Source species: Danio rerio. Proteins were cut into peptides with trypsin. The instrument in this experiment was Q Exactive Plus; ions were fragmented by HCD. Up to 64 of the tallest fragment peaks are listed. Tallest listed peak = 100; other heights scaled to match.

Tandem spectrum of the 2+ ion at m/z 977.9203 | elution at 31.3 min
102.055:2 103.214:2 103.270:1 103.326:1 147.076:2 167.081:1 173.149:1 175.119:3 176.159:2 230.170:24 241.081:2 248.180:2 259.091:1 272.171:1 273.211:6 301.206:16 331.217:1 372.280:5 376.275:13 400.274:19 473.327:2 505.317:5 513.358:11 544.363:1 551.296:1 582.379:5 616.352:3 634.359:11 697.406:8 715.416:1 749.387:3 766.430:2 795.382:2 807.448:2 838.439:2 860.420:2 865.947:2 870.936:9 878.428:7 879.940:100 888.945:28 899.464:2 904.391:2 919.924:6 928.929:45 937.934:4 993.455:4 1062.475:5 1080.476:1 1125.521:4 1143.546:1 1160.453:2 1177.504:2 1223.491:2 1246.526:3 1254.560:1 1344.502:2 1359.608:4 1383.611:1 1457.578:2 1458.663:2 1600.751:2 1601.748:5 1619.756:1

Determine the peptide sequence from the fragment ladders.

Precursor at m/z 977.9203 and 2+, hence neutral mass 1953.826 Da.

y ions, from the C-terminus, starting at water plus a proton (19.018):
y1 376.275: +357.257 = K(+229.16)
y2 505.317: +129.042 = E
y3 634.359: +129.042 = E
y4 749.387: +115.028 = D
y5 878.428: +129.041 = E
y6 993.455: +115.027 = D
y7 1160.453: +166.998 = S(+79.97)
Remaining mass between the last y ion and MH+: 794.38 = an unread stretch

The b series is read from the N-terminus and starts from a proton (1.007):
b1 301.206: +300.199 = A with the terminal +229.16
b2 400.274: +99.068 = V
b3 513.358: +113.084 = L/I
b? 795.382: +282.024 = an unread stretch

So far the sequence reads [+229.1629]-AVL[gap 282.024]S[+79.9663]DEDEEK[+229.1629], with masses in place of the unread parts. L is written for L/I.

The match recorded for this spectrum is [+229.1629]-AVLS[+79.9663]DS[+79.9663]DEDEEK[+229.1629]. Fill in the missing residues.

S[+79.9663]D accounts for the 282.024 gap (calc. 282.025).
Calculated mass 1953.826 Da; observed 1953.826 Da.

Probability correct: 99%
Assigned peaks:
376.275	y1
505.317	y2
634.359	y3
749.387	y4
878.428	y5
993.455	y6
1160.453	y7
301.206	b1
400.274	b2
513.358	b3
795.382	b5
616.352	y3-H2O
860.420	y5-H2O
1062.475	y7-H3PO4
1177.504	y8-H3PO4
1344.502	y9-H3PO4
1457.578	y10-H3PO4
582.379	b4-H3PO4
697.406	b5-H3PO4
1223.491	b9-H3PO4
273.211	a1
372.280	a2
928.929	prec-H3PO4²⁺
241.081	internal EE-H2O
259.091	internal EE
102.055	Imm-E
230.170	whole tag